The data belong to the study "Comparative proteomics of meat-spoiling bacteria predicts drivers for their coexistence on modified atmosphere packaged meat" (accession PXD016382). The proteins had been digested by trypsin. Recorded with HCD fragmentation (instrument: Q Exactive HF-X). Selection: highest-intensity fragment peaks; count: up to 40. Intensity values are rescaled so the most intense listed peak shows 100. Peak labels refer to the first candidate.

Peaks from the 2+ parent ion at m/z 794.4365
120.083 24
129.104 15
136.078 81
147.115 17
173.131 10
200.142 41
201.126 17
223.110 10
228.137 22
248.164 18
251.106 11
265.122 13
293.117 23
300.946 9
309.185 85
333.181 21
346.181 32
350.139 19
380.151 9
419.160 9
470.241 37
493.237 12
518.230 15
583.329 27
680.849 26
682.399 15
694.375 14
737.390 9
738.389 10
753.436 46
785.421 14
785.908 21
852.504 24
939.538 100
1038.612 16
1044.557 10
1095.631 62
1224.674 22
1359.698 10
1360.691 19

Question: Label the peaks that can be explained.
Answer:
y9	939.538
immonium Y	136.078
y11	1095.631
y7	753.436
y4	470.241
b3-H2O	346.181
y5	583.329
y8	852.504
internal YE	293.117
y12	1224.674
y3	333.181
internal YEG	350.139
y1	147.115
b2	201.126
y10	1038.612
y1-H2O	129.104
y6	682.399
y13^2	694.375
p-H2O^2	785.421
internal YE-CO	265.122
b4	493.237
internal SY	251.106
internal SY-CO	223.110
a2	173.131
internal SYE	380.151

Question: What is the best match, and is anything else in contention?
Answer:
  LSYEGVSVAVLHGEK (0.99)

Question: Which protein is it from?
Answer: DEAD/DEAH box helicase (MX635_03800, A0AAW8RD12, Carnobacterium divergens), residues 253 to 267 (shared; other genes: 1).